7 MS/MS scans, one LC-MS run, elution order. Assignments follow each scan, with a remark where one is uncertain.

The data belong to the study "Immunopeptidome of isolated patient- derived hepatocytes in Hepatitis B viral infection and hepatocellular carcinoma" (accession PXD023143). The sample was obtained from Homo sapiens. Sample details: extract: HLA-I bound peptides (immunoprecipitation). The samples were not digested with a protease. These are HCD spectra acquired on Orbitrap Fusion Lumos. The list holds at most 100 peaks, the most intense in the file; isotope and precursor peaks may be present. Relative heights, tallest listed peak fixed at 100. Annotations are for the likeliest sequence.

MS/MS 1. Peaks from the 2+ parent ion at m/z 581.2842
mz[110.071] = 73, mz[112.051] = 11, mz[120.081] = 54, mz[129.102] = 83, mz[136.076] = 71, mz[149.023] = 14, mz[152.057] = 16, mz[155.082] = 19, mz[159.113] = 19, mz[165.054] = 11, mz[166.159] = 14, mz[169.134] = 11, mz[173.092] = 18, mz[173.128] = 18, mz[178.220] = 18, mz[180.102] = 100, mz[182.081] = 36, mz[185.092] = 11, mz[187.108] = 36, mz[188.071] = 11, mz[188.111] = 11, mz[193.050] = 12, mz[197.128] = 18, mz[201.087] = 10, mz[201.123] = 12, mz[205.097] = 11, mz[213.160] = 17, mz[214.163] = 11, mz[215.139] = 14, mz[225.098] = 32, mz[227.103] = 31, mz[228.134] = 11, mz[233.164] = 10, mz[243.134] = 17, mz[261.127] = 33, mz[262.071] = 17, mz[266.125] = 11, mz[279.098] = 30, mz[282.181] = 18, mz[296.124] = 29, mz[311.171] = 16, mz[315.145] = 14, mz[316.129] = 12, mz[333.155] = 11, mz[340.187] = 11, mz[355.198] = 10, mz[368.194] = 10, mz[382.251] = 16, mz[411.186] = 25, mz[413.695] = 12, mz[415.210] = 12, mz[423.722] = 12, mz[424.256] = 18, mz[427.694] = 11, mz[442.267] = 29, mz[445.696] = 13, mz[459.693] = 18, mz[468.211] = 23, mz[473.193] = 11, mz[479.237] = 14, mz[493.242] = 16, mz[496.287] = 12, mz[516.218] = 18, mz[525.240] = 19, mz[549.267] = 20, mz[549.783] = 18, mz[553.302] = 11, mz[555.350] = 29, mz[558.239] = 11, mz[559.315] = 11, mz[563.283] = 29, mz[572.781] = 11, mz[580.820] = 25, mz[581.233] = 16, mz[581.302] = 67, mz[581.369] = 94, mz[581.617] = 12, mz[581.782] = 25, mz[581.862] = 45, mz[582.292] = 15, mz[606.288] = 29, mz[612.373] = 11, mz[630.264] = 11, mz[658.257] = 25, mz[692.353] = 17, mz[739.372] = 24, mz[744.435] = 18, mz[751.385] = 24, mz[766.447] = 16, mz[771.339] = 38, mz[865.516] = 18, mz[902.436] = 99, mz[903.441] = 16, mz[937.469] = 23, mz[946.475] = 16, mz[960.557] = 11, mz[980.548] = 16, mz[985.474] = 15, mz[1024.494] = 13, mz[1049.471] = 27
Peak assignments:
  205.097 y1
  333.155 y2
  751.385 y6
  937.469 y7
  1024.494 y8
  225.098 b2
  692.353 b6
  415.210 b7^2
  479.237 b8^2
  315.145 y2-H2O
  316.129 y2-NH3
  110.071 Imm-H
Proposed peptide: HSWPIAHQW - 90%
Calculated monoisotopic mass: 1160.5516 Da; Precursor neutral mass: 1160.554 Da; Residues the ladder does not order: P4-A6

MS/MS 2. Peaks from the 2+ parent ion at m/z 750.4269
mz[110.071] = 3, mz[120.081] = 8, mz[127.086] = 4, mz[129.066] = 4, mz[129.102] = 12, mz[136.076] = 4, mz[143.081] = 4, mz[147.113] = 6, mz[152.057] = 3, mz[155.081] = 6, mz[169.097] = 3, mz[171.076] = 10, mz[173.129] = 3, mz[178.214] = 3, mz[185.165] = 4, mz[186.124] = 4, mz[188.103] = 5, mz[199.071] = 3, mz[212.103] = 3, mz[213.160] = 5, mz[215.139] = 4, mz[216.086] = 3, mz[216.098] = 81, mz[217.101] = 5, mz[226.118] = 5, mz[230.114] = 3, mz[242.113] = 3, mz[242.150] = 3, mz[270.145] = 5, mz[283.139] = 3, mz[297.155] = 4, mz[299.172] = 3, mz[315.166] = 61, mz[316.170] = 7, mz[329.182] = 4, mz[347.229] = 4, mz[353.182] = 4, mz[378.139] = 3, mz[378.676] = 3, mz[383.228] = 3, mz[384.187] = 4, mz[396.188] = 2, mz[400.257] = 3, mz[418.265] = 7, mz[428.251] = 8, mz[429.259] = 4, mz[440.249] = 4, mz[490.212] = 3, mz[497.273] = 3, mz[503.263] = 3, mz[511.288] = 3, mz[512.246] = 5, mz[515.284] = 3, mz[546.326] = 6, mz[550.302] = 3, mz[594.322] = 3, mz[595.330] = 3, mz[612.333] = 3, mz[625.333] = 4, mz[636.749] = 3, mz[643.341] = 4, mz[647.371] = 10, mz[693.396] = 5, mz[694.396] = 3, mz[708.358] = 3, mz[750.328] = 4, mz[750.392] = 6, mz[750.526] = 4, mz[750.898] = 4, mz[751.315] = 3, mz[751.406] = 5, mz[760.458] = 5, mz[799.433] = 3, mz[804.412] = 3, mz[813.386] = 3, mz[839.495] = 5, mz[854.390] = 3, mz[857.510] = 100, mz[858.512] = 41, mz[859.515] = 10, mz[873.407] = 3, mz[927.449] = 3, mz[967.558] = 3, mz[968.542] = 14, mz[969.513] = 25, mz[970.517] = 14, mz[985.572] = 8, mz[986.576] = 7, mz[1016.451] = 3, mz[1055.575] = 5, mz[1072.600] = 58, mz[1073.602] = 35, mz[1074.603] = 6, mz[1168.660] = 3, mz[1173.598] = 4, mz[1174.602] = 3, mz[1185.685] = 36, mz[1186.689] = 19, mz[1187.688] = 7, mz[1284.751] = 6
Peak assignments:
  147.113 y1
  347.229 y3
  418.265 y4
  546.326 y5
  647.371 y6
  760.458 y7
  857.510 y8
  985.572 y9
  1072.600 y10
  1185.685 y11
  1284.751 y12
  216.098 b2
  315.166 b3
  428.251 b4
  515.284 b5
  643.341 b6
  129.102 y1-H2O
  400.257 y4-H2O
  839.495 y8-H2O
  967.558 y9-H2O
  968.542 y9-NH3
  1055.575 y10-NH3
  1168.660 y11-NH3
  199.071 b2-NH3
  297.155 b3-H2O
  497.273 b5-H2O
  625.333 b6-H2O
  188.103 a2
  185.165 int VL-CO
  212.103 int TQ-H2O
  213.160 int VL
  215.139 int LT
  226.118 int QP
  230.114 int TQ
  329.182 int LSQ
  440.249 int QPLT
  511.288 int PLTQA
  612.333 int PLTQAT
  217.101 b2 iso1
  316.170 b3 iso1
  858.512 y8 iso1
  859.515 y8 iso2
  986.576 y9 iso1
  1073.602 y10 iso1
  1074.603 y10 iso2
  1186.689 y11 iso1
  1187.688 y11 iso2
Proposed peptide: TNVLSQPLTQATVK - 99%
Calculated monoisotopic mass: 1498.8355 Da; Precursor neutral mass: 1498.839 Da; Residues the ladder does not order: T1-N2, T12-V13

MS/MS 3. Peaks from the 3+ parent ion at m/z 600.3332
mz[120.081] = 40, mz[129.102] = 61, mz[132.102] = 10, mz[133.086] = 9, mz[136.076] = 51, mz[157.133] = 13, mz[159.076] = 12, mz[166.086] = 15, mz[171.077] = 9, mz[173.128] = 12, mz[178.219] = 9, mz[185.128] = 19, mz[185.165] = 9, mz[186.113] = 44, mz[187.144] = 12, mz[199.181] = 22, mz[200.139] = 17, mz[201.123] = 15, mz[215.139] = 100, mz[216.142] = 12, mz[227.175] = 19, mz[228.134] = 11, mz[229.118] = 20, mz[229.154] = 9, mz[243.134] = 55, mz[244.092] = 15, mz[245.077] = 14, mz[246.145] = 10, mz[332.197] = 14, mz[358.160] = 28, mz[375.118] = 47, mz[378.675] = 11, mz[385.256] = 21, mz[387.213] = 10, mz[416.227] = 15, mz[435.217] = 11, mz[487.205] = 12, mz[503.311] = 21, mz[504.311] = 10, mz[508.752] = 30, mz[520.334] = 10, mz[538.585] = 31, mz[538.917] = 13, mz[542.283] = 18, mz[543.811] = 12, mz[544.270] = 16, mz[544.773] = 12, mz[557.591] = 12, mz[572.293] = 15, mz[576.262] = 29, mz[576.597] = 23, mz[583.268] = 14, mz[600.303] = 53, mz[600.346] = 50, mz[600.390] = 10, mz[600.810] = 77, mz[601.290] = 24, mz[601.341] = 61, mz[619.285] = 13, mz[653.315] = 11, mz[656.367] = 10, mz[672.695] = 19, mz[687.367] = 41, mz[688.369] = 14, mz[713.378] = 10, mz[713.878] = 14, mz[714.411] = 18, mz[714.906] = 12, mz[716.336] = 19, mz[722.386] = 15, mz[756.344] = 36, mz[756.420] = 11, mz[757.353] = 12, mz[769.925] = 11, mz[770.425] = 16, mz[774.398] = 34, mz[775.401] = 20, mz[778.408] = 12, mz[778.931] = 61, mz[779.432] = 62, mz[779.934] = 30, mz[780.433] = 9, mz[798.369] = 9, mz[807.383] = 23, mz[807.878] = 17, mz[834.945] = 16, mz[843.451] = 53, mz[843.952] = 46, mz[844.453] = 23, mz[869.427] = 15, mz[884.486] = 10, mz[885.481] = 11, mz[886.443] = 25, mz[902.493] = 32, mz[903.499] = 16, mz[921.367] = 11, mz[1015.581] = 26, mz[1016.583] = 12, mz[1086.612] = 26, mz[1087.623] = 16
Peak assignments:
  132.102 y1
  246.145 y2
  687.367 y6
  774.398 y7
  902.493 y8
  1015.581 y9
  1086.612 y10
  543.811 y10^2
  714.411 y13^2
  778.931 y14^2
  843.451 y15^2
  243.134 b2
  487.205 b4
  713.378 b6
  228.134 y2-H2O
  229.118 y2-NH3
  358.160 y3-NH3
  884.486 y8-H2O
  769.925 y14-H2O^2
  770.425 y14-NH3^2
  834.945 y15-NH3^2
  215.139 a2
  216.142 a2 iso1
  688.369 y6 iso1
  775.401 y7 iso1
  779.432 y14^2 iso1
  779.934 y14^2 iso2
  780.433 y14^2 iso3
  843.952 y15^2 iso1
  844.453 y15^2 iso2
  903.499 y8 iso1
  1016.583 y9 iso1
  1087.623 y10 iso1
Proposed peptide: LEEDLLALKSPSKENI - 99%
Calculated monoisotopic mass: 1797.9724 Da; Precursor neutral mass: 1797.978 Da; Residues the ladder does not order: P11-E14

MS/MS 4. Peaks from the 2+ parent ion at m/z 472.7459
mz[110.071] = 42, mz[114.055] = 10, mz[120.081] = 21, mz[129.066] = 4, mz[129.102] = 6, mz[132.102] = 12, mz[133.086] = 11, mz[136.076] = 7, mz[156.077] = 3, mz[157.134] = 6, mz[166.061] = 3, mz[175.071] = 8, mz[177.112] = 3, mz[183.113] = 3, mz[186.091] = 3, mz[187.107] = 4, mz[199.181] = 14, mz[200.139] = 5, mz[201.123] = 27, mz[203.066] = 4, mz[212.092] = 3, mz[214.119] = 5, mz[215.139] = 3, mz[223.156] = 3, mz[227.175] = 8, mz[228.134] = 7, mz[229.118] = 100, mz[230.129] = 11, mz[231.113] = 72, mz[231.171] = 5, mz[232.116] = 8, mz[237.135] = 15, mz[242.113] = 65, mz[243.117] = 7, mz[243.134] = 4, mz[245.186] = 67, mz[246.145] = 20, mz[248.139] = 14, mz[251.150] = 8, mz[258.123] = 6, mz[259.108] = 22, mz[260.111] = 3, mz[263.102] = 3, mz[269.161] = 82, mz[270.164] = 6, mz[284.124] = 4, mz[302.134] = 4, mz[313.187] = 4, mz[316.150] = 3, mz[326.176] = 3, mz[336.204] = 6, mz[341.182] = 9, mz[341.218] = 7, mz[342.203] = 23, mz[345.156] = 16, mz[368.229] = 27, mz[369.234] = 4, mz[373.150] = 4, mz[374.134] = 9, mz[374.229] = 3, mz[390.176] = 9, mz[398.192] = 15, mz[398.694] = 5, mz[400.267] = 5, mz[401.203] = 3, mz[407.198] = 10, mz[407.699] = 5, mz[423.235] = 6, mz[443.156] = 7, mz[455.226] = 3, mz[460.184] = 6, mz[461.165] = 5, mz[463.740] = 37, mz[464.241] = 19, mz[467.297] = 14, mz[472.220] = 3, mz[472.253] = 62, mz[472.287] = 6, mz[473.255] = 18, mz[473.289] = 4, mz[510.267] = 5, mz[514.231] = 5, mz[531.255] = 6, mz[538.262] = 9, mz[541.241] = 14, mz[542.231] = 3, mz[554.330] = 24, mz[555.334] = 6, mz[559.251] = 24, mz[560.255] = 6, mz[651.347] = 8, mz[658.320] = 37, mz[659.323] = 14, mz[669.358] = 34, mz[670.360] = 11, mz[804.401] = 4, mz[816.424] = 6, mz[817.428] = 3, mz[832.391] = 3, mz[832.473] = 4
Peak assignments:
  132.102 y1
  269.161 y2
  368.229 y3
  467.297 y4
  554.330 y5
  669.358 y6
  816.424 y7
  407.198 b7^2
  251.150 y2-H2O
  651.347 y6-H2O
  326.176 y6-H2O^2
  258.123 b2-H2O
  259.108 b2-NH3
  373.150 b3-H2O
  374.134 b3-NH3
  460.184 b4-H2O
  461.165 b4-NH3
  559.251 b5-H2O
  658.320 b6-H2O
  398.192 b7-H2O^2
  248.139 a2
  463.740 precursor-H2O^2
  284.124 int DSV-H2O
  302.134 int DSV
  336.204 int VVH
  401.203 int DSVV
  423.235 int SVVH
  110.071 Imm-H
  120.081 Imm-F
  260.111 b2-NH3 iso1
  270.164 y2 iso1
  369.234 y3 iso1
  398.694 b7-H2O^2 iso1
  407.699 b7^2 iso1
  464.241 precursor-H2O^2 iso1
  555.334 y5 iso1
  560.255 b5-H2O iso1
  659.323 b6-H2O iso1
  670.360 y6 iso1
  817.428 y7 iso1
Proposed peptide: QFDSVVHL - 99%
Calculated monoisotopic mass: 943.4763 Da; Precursor neutral mass: 943.477 Da; Residues the ladder does not order: none

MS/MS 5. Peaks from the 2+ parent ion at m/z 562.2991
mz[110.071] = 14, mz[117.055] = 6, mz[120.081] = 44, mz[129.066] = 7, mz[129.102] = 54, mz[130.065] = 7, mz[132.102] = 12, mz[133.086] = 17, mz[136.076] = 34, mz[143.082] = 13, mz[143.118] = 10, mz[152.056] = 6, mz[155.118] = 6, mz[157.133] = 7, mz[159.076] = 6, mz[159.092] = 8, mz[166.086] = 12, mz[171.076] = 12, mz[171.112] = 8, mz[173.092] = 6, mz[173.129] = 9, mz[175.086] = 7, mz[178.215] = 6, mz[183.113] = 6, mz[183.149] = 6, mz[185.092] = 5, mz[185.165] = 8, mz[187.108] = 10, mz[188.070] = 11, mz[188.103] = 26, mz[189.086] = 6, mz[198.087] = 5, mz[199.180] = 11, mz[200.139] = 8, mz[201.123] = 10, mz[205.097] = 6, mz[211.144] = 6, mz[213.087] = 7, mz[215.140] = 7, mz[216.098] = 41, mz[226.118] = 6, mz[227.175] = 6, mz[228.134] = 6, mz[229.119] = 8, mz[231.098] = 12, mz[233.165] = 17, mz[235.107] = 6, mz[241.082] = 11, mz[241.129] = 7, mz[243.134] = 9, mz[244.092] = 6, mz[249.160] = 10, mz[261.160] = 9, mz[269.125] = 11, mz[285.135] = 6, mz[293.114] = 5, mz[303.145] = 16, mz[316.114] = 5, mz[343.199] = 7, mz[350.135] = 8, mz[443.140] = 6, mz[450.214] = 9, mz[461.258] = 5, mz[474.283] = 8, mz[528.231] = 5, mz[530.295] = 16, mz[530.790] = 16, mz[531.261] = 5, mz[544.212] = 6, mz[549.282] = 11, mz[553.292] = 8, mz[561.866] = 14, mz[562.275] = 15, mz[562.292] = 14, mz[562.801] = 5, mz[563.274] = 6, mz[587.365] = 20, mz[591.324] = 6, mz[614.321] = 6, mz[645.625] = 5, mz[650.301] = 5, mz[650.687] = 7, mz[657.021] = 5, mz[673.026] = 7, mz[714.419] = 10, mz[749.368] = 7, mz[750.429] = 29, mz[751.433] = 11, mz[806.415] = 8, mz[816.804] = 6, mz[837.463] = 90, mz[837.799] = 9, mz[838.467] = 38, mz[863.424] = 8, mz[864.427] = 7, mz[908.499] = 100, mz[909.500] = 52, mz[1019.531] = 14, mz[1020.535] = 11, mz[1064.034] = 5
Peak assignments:
  205.097 y1
  474.283 y3
  587.365 y4
  750.429 y5
  837.463 y6
  908.499 y7
  216.098 b2
  806.415 b7
  198.087 b2-H2O
  269.125 b3-H2O
  188.103 a2
  553.292 precursor-H2O^2
  136.076 Imm-Y
  159.092 Imm-W
  751.433 y5 iso1
  838.467 y6 iso1
  909.500 y7 iso1
Proposed peptide: NTASYLRLW - 99%
Calculated monoisotopic mass: 1122.5822 Da; Precursor neutral mass: 1122.584 Da; Residues the ladder does not order: N1-T2

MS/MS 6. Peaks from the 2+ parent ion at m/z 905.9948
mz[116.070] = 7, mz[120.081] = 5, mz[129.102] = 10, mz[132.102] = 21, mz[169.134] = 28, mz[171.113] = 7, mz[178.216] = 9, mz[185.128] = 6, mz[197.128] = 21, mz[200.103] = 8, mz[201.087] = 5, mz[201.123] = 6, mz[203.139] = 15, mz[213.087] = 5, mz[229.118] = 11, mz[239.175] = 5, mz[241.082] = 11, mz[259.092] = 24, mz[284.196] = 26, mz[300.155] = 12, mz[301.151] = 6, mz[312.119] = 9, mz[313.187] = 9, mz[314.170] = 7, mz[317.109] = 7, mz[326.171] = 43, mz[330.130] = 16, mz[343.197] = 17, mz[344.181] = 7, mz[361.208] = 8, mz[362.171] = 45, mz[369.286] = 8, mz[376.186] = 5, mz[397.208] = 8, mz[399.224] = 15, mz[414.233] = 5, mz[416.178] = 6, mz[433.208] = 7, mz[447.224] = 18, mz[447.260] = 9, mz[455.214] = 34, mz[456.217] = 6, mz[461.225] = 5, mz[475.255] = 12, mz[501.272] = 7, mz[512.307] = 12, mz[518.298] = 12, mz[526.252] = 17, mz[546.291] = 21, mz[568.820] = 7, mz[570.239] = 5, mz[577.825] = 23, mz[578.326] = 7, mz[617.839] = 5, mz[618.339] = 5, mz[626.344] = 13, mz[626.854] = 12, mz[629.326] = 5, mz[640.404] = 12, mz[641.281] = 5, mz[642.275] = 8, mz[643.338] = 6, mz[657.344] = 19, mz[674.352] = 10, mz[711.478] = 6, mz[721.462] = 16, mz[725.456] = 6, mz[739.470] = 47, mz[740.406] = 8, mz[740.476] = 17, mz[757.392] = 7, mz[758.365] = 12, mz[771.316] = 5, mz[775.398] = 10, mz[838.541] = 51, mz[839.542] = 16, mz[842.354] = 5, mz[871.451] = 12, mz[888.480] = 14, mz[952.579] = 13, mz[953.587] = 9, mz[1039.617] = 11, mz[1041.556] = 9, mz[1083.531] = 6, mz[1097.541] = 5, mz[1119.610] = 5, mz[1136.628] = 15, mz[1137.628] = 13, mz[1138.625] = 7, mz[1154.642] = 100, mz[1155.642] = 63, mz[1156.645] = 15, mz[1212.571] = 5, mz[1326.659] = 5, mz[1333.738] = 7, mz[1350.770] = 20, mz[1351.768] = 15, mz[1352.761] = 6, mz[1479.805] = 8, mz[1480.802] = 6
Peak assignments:
  132.102 y1
  203.139 y2
  461.225 y4
  657.344 y6
  171.113 b2
  284.196 b3
  512.307 b5
  640.404 b6
  739.470 b7
  838.541 b8
  952.579 b9
  1039.617 b10
  1154.642 b11
  577.825 b11^2
  626.344 b12^2
  1350.770 b13
  1479.805 b14
  740.406 b14^2
  185.128 y2-H2O
  314.170 y3-H2O
  721.462 b7-H2O
  1136.628 b11-H2O
  568.820 b11-H2O^2
  617.839 b12-NH3^2
  1333.738 b13-NH3
  711.478 a7
  301.151 int VNS
  312.119 int EEA-H2O
  313.187 int VVN
  317.109 int NSD
  326.171 int PVE
  330.130 int EEA
  343.197 int DKV
  399.224 int GILD
  416.178 int VNSD
  455.214 int PVEE
  526.252 int PVEEA
  456.217 int PVEE iso1
  578.326 b11^2 iso1
  618.339 b12-NH3^2 iso1
  740.476 b7 iso1
  839.542 b8 iso1
  953.587 b9 iso1
  1137.628 b11-H2O iso1
  1138.625 b11-H2O iso2
  1155.642 b11 iso1
  1156.645 b11 iso2
  1351.768 b13 iso1
  1352.761 b13 iso2
  1480.802 b14 iso1
Proposed peptide: LGILDKVVNSDPVEEAI - 99%
Calculated monoisotopic mass: 1809.9724 Da; Precursor neutral mass: 1809.975 Da; Residues the ladder does not order: L1-G2, L4-D5

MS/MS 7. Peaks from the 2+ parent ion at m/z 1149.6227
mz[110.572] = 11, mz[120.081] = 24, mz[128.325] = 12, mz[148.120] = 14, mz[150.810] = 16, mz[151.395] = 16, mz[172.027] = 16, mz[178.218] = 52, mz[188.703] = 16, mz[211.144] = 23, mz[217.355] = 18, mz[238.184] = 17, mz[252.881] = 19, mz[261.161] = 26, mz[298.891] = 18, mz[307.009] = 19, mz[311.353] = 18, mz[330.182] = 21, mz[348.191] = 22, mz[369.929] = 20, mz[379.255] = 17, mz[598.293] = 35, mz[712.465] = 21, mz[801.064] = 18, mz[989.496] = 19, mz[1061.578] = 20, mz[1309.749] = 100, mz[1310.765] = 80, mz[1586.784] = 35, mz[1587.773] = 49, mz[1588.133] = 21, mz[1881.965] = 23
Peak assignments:
  712.465 y7
  1309.749 y12
  261.161 b2
  348.191 b3
  989.496 b9
  1586.784 b14
  330.182 b3-H2O
  598.293 int PRESQ
  120.081 Imm-F
Proposed peptide: FLSLDLQGDPRESQPLLGTVI - 60%; none of these - 40%
Precursor neutral mass: 2297.231 Da